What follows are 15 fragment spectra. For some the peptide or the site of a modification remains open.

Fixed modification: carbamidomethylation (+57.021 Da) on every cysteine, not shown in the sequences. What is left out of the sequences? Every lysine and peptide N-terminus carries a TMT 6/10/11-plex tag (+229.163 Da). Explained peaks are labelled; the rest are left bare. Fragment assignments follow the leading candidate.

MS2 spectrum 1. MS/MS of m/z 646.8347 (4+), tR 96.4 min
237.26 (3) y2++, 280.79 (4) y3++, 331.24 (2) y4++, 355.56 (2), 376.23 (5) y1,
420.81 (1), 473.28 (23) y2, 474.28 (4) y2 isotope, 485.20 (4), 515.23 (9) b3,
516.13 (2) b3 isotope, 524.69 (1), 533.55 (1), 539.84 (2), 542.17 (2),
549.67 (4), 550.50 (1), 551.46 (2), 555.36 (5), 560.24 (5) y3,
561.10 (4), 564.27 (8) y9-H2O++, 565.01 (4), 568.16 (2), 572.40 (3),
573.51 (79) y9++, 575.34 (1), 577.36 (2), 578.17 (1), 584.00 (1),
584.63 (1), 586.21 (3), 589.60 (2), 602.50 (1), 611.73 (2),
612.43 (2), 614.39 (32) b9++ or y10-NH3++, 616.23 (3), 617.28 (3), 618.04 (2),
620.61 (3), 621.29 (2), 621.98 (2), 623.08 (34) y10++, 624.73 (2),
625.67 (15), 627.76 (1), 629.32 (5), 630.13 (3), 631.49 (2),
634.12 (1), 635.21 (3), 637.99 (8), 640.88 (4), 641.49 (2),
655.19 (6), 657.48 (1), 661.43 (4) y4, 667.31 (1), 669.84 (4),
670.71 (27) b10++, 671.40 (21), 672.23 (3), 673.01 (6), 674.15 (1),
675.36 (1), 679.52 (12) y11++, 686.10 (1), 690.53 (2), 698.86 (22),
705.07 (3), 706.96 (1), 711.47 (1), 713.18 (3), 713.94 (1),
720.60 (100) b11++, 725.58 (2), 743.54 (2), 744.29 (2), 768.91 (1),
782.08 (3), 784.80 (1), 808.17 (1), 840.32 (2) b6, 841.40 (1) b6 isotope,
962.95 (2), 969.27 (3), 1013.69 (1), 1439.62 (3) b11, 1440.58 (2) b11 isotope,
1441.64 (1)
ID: DVAPPMEEEIVPGNDTTSPK
Assignment confidence: very high, 99%
Competing matches: none found
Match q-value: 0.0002; Protein: Microtubule-associated protein 4 (Map4, P27546)

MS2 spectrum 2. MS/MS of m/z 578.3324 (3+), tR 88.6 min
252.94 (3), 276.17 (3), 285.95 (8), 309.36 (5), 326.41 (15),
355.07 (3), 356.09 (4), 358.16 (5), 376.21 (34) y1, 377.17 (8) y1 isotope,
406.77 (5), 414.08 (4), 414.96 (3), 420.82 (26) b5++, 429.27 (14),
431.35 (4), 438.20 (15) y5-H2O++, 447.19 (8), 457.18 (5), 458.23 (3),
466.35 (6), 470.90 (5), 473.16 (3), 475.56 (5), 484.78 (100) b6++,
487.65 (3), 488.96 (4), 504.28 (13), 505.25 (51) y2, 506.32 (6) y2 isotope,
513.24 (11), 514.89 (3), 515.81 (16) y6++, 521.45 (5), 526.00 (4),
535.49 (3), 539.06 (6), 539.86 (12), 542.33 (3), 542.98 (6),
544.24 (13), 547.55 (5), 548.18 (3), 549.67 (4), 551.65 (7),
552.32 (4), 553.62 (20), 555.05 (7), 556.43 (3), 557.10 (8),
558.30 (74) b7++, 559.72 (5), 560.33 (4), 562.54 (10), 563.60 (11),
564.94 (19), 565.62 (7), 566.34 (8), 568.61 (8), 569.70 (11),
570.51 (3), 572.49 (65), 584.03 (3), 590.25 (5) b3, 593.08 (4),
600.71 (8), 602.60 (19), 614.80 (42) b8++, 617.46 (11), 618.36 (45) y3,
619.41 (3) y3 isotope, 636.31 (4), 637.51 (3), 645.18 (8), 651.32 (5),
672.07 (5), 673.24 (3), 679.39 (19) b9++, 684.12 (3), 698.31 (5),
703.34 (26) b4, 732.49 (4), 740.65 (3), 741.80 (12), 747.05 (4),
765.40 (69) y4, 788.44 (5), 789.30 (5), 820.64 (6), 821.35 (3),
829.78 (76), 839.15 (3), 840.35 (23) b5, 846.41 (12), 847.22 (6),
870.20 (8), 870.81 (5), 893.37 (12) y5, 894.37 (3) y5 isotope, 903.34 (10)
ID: SCLLHQFIEK
Assignment confidence: very high, 99%
Competing matches: none found
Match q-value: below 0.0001; Protein: Ras-related protein Rab-4A (Rab4a, P56371)

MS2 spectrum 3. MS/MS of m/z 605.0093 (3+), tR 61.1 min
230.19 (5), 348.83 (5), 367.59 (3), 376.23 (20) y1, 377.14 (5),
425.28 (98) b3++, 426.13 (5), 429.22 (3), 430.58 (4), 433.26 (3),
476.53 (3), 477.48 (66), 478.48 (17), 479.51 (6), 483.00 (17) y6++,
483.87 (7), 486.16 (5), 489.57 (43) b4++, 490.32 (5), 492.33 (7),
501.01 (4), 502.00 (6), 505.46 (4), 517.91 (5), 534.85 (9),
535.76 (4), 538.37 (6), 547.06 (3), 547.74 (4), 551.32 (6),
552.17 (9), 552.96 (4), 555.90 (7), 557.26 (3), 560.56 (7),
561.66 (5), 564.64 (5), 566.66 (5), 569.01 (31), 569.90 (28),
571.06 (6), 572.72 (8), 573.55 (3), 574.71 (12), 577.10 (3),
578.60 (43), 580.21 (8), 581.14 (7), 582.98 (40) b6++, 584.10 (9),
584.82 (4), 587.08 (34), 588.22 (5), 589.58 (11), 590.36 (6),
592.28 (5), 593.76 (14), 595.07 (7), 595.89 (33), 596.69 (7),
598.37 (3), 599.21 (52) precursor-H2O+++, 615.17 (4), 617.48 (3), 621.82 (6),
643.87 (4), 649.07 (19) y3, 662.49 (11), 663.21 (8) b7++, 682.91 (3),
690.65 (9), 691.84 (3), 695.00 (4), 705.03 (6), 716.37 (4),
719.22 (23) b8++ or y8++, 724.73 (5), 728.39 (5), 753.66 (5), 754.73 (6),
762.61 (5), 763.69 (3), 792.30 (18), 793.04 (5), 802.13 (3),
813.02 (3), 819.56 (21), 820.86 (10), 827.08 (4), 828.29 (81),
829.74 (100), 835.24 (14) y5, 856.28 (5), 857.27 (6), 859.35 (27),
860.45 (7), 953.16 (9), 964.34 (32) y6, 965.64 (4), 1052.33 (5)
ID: FKDEGECIK
Assignment confidence: very high, 99%
Competing matches: none found
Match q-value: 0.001; Protein: A-kinase anchor protein 6 (Akap6, Q2VEB4)

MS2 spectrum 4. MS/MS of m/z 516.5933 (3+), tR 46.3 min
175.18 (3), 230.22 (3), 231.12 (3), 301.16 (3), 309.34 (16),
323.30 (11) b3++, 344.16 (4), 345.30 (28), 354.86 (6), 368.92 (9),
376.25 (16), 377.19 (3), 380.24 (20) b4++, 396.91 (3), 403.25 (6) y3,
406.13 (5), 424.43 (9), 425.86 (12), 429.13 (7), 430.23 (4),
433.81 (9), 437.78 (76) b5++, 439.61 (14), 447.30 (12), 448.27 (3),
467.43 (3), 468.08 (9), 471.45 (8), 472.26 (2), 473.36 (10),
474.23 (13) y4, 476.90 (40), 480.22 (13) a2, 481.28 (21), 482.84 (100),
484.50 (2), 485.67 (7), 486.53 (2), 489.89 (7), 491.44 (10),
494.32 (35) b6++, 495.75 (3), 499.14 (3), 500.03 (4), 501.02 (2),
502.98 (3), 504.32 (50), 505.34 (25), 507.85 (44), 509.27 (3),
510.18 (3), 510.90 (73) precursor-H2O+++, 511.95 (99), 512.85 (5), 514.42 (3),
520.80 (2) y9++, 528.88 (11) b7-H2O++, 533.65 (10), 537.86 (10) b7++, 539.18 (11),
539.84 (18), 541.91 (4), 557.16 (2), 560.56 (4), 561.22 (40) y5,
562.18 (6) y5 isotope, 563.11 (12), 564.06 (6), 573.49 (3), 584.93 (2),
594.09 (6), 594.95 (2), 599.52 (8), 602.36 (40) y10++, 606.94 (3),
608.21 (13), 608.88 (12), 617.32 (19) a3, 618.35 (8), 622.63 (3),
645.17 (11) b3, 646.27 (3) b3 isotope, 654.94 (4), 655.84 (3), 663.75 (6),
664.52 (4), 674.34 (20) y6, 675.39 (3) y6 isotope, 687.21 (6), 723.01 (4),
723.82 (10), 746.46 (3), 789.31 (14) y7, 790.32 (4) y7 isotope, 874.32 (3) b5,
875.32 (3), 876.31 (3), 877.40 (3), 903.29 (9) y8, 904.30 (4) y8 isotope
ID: DYHNDLSAVER
Assignment confidence: very high, 99%
Competing matches: none found
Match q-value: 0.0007; Protein: Kelch-like protein 22 (Klhl22, Q99JN2)

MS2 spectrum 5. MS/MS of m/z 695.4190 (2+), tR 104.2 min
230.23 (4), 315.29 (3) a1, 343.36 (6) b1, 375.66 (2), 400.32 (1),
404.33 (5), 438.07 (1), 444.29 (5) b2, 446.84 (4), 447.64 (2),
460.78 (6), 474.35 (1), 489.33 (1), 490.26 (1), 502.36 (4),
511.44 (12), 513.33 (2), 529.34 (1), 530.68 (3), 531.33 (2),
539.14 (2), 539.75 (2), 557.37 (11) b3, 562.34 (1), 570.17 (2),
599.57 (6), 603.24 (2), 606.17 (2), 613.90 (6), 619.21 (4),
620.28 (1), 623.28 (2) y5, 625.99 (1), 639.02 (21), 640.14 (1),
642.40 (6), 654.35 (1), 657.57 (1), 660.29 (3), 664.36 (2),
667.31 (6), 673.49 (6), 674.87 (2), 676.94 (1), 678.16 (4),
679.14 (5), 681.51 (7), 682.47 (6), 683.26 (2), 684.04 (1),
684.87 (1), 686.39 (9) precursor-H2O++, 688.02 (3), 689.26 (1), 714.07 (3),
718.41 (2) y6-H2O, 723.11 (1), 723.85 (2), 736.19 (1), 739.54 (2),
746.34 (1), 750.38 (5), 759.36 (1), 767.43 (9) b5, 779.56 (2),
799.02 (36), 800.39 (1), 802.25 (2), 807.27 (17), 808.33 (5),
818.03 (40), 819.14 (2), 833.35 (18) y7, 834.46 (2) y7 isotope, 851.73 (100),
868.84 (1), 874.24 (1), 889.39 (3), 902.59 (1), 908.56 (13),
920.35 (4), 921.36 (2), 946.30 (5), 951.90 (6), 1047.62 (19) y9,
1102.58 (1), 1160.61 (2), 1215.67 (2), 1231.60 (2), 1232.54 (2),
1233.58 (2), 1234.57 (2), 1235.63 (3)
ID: ITLPLPSYTR
Assignment confidence: high, 90%
Competing matches: none found
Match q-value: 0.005; Protein: Reelin (Reln, Q60841)

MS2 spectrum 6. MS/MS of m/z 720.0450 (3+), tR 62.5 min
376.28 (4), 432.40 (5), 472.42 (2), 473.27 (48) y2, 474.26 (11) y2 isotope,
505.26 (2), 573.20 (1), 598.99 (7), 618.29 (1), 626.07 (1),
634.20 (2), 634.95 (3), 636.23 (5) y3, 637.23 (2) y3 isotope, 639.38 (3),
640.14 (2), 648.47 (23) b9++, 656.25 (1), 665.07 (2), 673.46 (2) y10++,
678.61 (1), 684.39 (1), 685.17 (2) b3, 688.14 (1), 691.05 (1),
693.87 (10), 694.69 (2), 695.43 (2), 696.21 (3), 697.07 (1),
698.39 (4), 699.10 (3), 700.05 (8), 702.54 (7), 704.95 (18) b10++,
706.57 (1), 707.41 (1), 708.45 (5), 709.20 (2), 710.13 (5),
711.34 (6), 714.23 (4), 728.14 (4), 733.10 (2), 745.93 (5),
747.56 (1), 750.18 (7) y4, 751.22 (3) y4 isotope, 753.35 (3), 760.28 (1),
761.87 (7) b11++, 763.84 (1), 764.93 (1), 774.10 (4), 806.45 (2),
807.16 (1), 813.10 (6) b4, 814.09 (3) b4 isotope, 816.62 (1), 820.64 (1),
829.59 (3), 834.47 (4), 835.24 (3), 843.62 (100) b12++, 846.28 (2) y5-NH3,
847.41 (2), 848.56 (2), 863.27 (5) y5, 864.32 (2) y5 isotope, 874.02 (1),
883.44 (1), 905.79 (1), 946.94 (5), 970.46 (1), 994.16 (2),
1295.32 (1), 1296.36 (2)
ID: YYEQPDNGVLNYPK
Assignment confidence: very high, 99%
Competing matches: none found
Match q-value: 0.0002; Protein: Sodium/potassium-transporting ATPase subunit beta-2 (Atp1b2, P14231)

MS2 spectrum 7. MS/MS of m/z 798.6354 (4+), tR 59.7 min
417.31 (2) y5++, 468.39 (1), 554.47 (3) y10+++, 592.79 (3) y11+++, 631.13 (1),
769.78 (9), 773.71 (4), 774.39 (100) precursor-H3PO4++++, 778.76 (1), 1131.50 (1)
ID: EGEEPTVYS[Phospho]DDEEPKDETARK
Assignment confidence: low, 40%
Competing matches: EGEEPTVY[Phospho]SDDEEPKDETARK - very low, 25%; EGEEPT[Phospho]VYSDDEEPKDETARK - very low, 20%; EGEEPTVYSDDEEPKDET[Phospho]ARK - very low, 5%
The doubt is over which residue is modified.
Protein: Membrane-associated progesterone receptor component 1 (Pgrmc1, O55022)

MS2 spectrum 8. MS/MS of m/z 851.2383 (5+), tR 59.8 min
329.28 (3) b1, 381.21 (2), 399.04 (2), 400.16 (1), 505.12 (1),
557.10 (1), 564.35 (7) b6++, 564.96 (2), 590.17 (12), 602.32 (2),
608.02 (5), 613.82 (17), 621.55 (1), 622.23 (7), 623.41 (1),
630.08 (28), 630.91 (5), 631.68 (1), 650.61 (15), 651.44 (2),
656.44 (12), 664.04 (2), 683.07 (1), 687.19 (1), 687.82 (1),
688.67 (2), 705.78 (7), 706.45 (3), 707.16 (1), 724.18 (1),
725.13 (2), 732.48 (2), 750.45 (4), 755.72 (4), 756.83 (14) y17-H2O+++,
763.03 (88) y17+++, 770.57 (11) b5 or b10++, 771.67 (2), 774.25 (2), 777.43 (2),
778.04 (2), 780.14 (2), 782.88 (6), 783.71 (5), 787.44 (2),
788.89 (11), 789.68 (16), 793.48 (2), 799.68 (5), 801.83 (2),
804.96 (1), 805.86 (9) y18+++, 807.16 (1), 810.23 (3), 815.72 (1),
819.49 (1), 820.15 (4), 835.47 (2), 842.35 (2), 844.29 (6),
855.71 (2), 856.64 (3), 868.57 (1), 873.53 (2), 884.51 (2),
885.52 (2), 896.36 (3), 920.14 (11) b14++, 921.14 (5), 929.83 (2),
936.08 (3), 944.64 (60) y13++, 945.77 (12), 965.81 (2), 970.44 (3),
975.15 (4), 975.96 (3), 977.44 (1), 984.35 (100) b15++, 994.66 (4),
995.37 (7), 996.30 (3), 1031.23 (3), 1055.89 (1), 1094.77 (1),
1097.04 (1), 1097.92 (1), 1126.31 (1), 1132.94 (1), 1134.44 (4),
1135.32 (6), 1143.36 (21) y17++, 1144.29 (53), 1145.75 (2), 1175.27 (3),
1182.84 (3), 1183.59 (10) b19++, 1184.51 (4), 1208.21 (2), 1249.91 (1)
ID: VPQESKDPAEGNGAQPEATPGDGDKPEETQEK
Assignment confidence: very high, 99%
Competing matches: none found
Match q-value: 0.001; Protein: Neutral alpha-glucosidase AB (Ganab, Q8BHN3)

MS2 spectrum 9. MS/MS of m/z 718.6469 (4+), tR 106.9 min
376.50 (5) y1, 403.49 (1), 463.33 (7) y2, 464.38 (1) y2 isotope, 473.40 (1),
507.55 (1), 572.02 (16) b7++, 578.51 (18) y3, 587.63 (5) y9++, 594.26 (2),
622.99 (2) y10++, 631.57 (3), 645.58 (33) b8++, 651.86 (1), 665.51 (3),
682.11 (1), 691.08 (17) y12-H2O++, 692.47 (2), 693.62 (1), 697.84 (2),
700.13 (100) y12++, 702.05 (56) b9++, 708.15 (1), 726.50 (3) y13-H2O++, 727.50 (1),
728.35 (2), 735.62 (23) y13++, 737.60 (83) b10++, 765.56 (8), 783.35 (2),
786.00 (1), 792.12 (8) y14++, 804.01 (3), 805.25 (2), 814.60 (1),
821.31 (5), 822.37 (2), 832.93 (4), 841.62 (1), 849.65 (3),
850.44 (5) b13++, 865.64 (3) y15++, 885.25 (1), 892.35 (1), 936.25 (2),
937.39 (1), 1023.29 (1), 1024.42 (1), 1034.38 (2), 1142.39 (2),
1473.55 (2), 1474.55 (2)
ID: VQEIWQEFLAPGAPSAINLDSK
Assignment confidence: very high, 99%
Competing matches: none found
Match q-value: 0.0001; Protein: Regulator of G-protein signaling 7 (Rgs7, O54829)

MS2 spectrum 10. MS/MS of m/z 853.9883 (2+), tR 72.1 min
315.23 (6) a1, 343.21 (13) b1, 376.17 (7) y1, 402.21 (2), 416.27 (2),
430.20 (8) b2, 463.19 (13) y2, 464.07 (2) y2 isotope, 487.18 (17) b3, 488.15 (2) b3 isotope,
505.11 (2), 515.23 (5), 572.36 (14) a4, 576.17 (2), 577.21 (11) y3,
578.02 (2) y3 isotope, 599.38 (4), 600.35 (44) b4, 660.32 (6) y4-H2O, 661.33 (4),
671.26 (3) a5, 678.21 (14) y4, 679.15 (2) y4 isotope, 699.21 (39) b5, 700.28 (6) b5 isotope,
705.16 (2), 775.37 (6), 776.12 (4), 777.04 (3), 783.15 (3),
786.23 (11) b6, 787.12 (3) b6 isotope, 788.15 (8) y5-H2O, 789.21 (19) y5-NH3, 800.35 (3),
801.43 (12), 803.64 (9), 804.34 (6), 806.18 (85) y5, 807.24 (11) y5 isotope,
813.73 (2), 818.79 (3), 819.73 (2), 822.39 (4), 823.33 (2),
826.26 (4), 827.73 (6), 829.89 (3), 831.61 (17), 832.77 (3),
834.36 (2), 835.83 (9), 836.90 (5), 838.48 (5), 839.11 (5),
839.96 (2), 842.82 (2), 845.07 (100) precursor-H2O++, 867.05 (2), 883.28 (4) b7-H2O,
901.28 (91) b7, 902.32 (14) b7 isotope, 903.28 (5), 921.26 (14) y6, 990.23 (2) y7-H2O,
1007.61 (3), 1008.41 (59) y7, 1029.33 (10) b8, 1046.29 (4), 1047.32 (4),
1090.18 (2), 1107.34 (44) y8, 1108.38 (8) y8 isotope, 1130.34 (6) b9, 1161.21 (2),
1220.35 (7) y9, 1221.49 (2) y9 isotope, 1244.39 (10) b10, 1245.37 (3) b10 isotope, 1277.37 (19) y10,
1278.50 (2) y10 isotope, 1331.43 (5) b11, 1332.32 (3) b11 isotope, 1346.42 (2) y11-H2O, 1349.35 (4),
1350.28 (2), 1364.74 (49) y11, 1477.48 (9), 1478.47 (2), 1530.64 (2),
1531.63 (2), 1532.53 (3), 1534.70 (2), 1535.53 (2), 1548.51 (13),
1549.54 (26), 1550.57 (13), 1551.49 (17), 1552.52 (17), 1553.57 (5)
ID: LSGIVSDQTNSK
Assignment confidence: very high, 99%
Competing matches: none found
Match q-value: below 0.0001; Protein: DmX-like protein 2 (Dmxl2, Q8BPN8)

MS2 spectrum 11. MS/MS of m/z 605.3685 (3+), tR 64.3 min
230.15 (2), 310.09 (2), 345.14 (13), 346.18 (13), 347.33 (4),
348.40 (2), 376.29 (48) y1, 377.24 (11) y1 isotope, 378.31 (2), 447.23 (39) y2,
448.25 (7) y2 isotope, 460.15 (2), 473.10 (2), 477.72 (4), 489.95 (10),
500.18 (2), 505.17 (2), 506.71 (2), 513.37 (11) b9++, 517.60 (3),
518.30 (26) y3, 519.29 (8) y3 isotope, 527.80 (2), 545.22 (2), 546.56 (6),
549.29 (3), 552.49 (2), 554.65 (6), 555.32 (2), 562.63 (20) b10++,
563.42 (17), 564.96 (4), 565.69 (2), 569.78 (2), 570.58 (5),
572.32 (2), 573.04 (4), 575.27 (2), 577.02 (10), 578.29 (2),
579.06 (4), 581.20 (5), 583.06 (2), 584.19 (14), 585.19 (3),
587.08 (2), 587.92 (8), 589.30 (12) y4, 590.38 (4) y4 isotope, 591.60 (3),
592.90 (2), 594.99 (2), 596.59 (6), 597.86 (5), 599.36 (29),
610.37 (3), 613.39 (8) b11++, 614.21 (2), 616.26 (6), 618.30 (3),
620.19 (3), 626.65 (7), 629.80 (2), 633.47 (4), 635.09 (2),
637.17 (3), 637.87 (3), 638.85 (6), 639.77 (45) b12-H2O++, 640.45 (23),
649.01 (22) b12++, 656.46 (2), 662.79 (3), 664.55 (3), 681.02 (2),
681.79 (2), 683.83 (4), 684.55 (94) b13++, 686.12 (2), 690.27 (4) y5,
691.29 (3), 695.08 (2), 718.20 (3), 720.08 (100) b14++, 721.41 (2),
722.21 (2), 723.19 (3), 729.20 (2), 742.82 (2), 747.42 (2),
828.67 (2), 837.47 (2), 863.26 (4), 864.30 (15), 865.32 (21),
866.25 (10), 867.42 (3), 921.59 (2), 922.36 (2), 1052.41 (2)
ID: GLNLAANAAVTAAAK
Assignment confidence: high, 90%
Competing matches: none found
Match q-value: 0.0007; Protein: Receptor expression-enhancing protein 2 (Reep2, Q8VCD6)

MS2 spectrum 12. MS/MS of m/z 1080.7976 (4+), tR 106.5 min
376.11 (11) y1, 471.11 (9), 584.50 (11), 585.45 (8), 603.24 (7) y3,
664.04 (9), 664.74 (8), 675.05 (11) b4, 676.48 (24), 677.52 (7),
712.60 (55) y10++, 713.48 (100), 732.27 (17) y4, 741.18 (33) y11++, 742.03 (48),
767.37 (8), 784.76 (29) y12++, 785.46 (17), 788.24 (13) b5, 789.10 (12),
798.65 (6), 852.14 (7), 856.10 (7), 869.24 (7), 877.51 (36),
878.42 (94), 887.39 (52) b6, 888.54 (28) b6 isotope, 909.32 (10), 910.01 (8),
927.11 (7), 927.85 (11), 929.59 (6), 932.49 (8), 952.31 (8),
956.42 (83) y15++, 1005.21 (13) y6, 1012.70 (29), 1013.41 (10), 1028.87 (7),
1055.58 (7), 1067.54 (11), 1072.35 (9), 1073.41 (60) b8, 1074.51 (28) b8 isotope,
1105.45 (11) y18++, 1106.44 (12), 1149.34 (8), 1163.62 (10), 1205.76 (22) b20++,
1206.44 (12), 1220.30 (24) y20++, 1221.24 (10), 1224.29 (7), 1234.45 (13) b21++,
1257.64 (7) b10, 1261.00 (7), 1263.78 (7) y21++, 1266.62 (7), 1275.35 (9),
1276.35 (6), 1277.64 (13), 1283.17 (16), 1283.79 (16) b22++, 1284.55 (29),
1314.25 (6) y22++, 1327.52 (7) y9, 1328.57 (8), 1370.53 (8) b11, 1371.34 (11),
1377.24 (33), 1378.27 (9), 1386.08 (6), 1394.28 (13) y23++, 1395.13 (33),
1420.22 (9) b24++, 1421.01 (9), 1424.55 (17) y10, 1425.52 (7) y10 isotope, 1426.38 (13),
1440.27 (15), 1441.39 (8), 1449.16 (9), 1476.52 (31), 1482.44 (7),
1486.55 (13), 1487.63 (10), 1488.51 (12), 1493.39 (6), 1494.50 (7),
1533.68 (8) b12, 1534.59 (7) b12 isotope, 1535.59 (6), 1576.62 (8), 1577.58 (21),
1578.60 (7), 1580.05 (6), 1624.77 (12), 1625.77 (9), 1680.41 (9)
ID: ALFNLVGEPSLYCTSNDGEIGVWSGPPPQCIELNK
Assignment confidence: very high, 99%
Competing matches: none found
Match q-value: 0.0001; Protein: Complement component receptor 1-like protein (Cr1l, Q64735)

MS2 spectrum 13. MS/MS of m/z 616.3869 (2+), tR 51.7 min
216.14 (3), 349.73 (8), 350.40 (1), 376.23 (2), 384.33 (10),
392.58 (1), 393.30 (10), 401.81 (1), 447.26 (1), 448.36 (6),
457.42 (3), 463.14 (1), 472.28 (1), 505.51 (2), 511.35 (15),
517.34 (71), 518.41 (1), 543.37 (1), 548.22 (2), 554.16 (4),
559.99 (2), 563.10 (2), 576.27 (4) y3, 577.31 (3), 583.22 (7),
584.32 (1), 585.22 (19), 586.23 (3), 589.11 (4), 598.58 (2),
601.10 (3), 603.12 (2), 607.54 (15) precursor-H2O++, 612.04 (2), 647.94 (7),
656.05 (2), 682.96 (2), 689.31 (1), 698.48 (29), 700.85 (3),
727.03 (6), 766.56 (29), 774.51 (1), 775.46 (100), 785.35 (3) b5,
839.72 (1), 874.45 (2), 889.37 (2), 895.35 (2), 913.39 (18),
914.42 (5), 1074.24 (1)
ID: LAELEAK
Assignment confidence: low, 60%
Competing matches: ELIAEAK - very low, 10%; IAEIEAK - very low, 10%

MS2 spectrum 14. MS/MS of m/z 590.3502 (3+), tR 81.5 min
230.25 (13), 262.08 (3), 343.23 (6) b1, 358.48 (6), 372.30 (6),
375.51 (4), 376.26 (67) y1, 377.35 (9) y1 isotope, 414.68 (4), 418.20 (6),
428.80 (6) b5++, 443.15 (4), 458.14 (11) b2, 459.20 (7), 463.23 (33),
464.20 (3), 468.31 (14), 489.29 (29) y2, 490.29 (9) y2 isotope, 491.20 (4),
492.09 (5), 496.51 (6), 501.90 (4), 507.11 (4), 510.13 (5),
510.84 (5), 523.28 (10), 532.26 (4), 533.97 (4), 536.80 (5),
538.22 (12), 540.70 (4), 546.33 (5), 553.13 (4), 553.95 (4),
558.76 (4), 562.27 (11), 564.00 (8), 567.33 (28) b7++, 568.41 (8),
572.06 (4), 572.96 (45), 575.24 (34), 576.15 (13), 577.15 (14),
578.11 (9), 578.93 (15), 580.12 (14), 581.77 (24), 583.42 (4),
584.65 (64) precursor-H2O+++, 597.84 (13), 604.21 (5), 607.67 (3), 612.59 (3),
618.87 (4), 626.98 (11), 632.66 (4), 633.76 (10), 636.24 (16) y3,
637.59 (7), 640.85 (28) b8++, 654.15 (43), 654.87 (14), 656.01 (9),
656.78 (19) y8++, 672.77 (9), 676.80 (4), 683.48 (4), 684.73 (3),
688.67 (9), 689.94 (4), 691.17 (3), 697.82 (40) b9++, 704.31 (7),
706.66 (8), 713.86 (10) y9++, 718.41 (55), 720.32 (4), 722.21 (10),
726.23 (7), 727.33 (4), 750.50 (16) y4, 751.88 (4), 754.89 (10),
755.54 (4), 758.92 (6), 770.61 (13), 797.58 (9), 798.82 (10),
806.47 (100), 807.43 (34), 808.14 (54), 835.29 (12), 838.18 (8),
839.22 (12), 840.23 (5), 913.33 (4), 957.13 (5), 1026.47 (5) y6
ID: LDREIYNFLK
Assignment confidence: very high, 99%
Competing matches: none found
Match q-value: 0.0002; Protein: Oxysterol-binding protein-related protein 1 (Osbpl1a, Q91XL9)

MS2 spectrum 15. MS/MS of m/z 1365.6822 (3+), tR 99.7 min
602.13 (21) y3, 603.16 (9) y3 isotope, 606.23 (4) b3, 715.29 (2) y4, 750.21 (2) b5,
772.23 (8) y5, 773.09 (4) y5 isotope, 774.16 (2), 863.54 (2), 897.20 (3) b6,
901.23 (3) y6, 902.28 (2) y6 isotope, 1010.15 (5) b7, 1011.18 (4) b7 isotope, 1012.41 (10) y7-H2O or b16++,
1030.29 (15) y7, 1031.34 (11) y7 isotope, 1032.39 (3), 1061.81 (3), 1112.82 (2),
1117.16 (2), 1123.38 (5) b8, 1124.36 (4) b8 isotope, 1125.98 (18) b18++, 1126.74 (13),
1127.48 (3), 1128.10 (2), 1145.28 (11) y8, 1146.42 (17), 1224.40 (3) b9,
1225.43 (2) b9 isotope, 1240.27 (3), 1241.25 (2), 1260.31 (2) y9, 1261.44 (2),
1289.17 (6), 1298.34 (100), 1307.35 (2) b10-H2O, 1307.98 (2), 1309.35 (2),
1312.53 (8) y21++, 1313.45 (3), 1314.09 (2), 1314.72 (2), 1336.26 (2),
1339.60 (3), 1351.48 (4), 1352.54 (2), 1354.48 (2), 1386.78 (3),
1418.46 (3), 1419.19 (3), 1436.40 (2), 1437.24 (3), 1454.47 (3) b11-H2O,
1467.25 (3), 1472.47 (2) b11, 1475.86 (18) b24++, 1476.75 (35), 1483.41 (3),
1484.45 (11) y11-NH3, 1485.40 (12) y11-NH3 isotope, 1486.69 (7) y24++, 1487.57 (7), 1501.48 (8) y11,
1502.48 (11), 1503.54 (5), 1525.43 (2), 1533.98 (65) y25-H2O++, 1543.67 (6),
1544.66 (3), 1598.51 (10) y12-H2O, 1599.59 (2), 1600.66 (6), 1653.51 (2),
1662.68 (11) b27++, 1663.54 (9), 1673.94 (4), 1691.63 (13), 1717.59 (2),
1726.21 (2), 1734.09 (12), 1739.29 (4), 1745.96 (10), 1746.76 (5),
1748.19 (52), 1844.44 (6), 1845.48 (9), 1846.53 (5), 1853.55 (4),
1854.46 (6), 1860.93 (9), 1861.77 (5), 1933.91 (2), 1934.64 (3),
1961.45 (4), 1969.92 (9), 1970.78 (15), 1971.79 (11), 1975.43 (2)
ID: CSEGSFLLTTFPRPVTVEPMDQLDDEEGLPEK
Assignment confidence: very high, 99%
Competing matches: none found
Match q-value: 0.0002; Protein: Non-POU domain-containing octamer-binding protein (Nono, Q99K48)

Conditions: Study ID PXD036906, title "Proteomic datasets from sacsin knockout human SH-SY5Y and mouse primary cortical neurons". Sample species: Mus musculus. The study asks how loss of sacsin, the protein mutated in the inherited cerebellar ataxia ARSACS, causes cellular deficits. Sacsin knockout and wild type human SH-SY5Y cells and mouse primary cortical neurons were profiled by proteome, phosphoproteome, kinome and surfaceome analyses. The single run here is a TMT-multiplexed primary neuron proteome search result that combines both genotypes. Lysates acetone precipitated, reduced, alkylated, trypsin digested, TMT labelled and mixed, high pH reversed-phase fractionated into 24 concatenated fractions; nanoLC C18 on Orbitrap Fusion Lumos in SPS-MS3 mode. Digestion enzyme: trypsin. Tandem mass spectra were obtained by CID. Fragment m/z values are accurate only to about 0.5.